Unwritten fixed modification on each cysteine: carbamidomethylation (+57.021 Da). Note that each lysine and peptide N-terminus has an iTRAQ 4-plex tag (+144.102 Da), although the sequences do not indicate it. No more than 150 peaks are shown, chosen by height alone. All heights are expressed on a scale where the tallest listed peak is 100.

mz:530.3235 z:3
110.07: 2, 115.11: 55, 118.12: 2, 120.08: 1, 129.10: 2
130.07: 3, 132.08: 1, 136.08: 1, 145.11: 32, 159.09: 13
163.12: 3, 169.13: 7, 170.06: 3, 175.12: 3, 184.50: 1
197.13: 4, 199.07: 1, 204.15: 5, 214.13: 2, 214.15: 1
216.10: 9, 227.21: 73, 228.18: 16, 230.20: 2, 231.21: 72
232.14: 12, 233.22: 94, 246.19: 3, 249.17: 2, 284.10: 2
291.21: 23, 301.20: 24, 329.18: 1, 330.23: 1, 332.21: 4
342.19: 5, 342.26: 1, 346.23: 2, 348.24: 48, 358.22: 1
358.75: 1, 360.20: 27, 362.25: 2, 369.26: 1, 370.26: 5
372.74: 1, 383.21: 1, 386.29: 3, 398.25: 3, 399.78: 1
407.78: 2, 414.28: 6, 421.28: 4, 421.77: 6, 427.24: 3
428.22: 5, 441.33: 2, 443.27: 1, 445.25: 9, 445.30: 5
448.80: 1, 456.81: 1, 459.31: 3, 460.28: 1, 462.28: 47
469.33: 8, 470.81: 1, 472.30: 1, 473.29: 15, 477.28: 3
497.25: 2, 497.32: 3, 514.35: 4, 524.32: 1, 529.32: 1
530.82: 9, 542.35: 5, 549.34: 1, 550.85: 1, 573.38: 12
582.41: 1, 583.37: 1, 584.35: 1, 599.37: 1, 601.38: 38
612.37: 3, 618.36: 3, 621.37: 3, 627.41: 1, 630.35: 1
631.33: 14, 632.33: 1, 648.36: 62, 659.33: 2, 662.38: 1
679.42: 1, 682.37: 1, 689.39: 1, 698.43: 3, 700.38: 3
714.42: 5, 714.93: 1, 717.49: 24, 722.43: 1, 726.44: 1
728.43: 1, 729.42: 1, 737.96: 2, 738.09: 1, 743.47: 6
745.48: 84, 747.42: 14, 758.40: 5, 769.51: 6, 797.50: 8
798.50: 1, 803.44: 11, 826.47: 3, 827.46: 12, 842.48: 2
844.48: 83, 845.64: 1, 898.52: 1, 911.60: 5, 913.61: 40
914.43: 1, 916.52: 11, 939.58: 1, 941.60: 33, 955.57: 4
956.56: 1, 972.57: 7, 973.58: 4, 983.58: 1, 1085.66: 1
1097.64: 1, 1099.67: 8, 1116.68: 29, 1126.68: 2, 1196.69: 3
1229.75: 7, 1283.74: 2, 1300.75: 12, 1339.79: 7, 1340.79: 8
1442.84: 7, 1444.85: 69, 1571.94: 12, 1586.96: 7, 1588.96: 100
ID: SQIKPVWNGK
Certainty: confident, 99%
Could also be: -
PTMs: only the fixed ones
Molecular formula: C65[13C]9H121N18[15N]3O17
Calculated mass: 1587.9462 Da
Error: +1.5 ppm
Share of listed intensity explained: 54%
Cleavages seen: 9 of 9
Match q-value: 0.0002
Residues the ladder does not order: none
Annotated peaks: [(1588.96, "precursor"), (745.48, "b4"), (844.48, "y6"), (648.36, "y4"), (115.11, "reporter"), (348.24, "y2"), (462.28, "y3"), (913.61, "a6"), (941.60, "b6"), (145.11, "cleaved tag"), (1116.68, "y7"), (360.20, "b2"), (717.49, "a4"), (291.21, "y1"), (473.29, "b3"), (747.42, "y5"), (631.33, "y4-NH3"), (159.09, "imm(W)"), (827.46, "y6-NH3"), (232.14, "b1"), (445.25, "y3-NH3"), (1340.79, "y9-NH3"), (469.33, "internal KPV"), (1229.75, "y8"), (421.77, "b5++"), (204.15, "a1"), (342.19, "b2-H2O"), (514.35, "internal QIK"), (332.21, "a2"), (621.37, "b8++"), (497.25, "internal PVWN"), (524.32, "precursor-H2O+++"), (383.21, "internal PVW"), (330.23, "y2-H2O"), (632.33, "y4-NH3 iso1"), (582.41, "internal IKPV")]

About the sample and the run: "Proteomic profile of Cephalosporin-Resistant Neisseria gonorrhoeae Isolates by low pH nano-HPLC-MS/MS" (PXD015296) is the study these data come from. The material is from Neisseria gonorrhoeae. The sample: material: cells; medium: GC agar; time: 20 h growth; extract: whole-cell lysate, tryptic peptides; itraq channels: reference strain ATCC 49226 (114) and three cephalosporin-resistant clinical isolates (115, 116, 117). Cleaved with trypsin. The instrument in this experiment was Q Exactive.